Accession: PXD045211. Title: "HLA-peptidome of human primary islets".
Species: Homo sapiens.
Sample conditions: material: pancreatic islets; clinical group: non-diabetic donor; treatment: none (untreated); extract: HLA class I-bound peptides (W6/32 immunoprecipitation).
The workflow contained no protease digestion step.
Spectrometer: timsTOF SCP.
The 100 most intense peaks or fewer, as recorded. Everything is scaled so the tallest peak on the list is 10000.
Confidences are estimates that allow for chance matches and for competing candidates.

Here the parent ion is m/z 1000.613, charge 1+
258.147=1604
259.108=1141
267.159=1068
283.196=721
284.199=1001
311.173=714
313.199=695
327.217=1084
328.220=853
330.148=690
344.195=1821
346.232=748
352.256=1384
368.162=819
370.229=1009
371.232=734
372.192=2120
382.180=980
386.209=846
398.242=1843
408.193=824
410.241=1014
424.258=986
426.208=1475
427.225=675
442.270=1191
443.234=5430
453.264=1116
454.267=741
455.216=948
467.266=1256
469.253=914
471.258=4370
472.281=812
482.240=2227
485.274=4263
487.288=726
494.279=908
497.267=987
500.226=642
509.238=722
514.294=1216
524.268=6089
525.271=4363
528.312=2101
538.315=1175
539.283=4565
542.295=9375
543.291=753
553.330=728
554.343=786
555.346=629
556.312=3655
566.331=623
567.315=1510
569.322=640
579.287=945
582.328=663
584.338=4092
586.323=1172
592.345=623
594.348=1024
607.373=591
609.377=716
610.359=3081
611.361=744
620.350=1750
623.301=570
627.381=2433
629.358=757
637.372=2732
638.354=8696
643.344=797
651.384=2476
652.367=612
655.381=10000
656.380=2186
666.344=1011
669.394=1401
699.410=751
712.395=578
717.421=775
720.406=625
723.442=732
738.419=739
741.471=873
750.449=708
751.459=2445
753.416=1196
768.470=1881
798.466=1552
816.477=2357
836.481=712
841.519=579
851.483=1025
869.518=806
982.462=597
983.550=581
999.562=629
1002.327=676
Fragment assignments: {"655.381": "b7", "542.295": "b6", "638.354": "b7-NH3", "485.274": "b5", "637.372": "b7-H2O", "627.381": "a7", "816.477": "y8", "656.380": "b7 13C", "372.192": "int. NSGI", "768.470": "b8", "398.242": "b4", "258.147": "int. SGI", "798.466": "y8-H2O", "467.266": "b5-H2O", "514.294": "a6", "259.108": "int. NSG", "284.199": "b3", "328.220": "y3-H2O", "869.518": "b9", "717.421": "y7", "543.291": "b6 13C", "699.410": "y7-H2O", "346.232": "y3", "371.232": "int. SGIL", "750.449": "b8-H2O", "841.519": "a9"}
Best candidate: ALVNSGILTI
How sure: firm
Mods: none; Molecular formula: C45H81N11O14; Intensity explained: 38%; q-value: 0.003